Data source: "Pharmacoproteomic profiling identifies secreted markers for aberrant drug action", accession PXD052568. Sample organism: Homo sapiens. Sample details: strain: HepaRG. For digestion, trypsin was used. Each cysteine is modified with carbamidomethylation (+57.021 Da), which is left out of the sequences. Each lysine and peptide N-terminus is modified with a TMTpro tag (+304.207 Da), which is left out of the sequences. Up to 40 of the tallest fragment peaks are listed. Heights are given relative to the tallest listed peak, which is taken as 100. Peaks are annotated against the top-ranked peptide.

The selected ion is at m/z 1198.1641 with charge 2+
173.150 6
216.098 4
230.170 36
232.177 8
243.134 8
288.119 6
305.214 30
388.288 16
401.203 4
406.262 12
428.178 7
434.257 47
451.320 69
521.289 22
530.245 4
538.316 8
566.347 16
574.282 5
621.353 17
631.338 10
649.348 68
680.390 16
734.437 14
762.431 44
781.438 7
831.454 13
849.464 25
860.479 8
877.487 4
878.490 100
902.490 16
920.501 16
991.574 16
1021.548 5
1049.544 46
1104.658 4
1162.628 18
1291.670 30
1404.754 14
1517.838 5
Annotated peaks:
451.320 → y_1
566.347 → y_2
680.390 → y_3
781.438 → y_4
878.490 → y_5
991.574 → y_6
1104.658 → y_7
434.257 → b_1
521.289 → b_2
649.348 → b_3
762.431 → b_4
849.464 → b_5
920.501 → b_6
1049.544 → b_7
1162.628 → b_8
1291.670 → b_9
1404.754 → b_10
1517.838 → b_11
860.479 → y_5-H2O
631.338 → b_3-H2O
831.454 → b_5-H2O
902.490 → b_6-H2O
406.262 → a_1
621.353 → a_3
734.437 → a_4
1021.548 → a_7
216.098 → int(SQ)
243.134 → int(EI)
288.119 → int(SAE)
401.203 → int(ISAE)
428.178 → int(PTND)
305.214 → cleaved tag
Hits:
  ESQISAEIELLPTNDK (99%)
Elemental formula: C92[13C]14H177N21[15N]4O36
Theoretical neutral mass: 2394.3139 Da
Precursor error: -0.1 ppm
Matched intensity: 89%
Cleavages seen: 15 of 15
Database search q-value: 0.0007
Organism: Homo sapiens
Precursor neutral mass: 2394.314 Da
Order not fixed by the main ion series: none